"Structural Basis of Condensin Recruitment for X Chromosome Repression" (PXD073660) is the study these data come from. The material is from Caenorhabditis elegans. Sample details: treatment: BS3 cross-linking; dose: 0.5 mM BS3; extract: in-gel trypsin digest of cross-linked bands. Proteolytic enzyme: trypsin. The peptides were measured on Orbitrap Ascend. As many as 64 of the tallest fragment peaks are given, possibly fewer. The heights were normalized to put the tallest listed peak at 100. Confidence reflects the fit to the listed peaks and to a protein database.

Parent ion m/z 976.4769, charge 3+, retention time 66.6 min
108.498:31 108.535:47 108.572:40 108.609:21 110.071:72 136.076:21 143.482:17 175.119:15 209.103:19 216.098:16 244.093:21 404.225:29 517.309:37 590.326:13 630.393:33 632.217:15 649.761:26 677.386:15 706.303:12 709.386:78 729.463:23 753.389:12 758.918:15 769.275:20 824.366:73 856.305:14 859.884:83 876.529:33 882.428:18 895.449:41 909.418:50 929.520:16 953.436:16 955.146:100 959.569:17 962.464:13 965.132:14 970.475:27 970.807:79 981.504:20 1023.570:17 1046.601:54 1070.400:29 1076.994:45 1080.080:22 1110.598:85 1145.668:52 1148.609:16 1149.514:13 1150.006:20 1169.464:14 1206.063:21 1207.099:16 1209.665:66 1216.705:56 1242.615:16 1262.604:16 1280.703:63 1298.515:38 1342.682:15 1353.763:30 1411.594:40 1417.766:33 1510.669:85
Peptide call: NESGEDHSVDVELVHAVSM(+15.99)FVILTQR
Reliability: 99%
Next best: none in contention
Modified residues: oxidation on M19 | Elemental formula: C125H199N35O44S | Precursor error: -1.4 ppm | Bonds covered: 19 of 25 | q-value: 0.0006 | Source protein: Condensin complex subunit 1 (dpy-28, Q9U2M1) | Position in protein: 135-160 | Observed mass: 2926.409 Da | Residues whose order the peaks leave open: N1-E2, S3-D6, V9-D10, T24-Q25
Peaks accounted for: [(110.071, "Imm-H"), (175.119, "y1"), (209.103, "int. HA"), (216.098, "a2"), (244.093, "b2"), (404.225, "y3"), (517.309, "y4"), (630.393, "y5"), (632.217, "b6"), (649.761, "b12 2+"), (677.386, "y12-CH4SO 2+"), (706.303, "b13 2+"), (709.386, "y12 2+"), (729.463, "y6"), (758.918, "y13 2+"), (769.275, "b7"), (824.366, "b15 2+"), (856.305, "b8"), (859.884, "b16 2+"), (876.529, "y7"), (895.449, "y24 3+"), (909.418, "b17 2+"), (929.520, "y16 2+"), (955.146, "parent-CH4SO 3+"), (959.569, "y8-CH4SO"), (970.475, "parent-H2O 3+"), (970.807, "parent-NH3 3+"), (1023.570, "y8"), (1046.601, "y9-CH4SO"), (1070.400, "b10"), (1080.080, "y19 2+"), (1110.598, "y9"), (1145.668, "y10-CH4SO"), (1148.609, "y20 2+"), (1149.514, "b21 2+"), (1150.006, "b21 2+ isotope"), (1169.464, "b11"), (1206.063, "b22 2+"), (1209.665, "y10"), (1216.705, "y11-CH4SO"), (1262.604, "b23 2+"), (1280.703, "y11"), (1298.515, "b12"), (1342.682, "y24 2+"), (1353.763, "y12-CH4SO"), (1411.594, "b13"), (1417.766, "y12"), (1510.669, "b14")]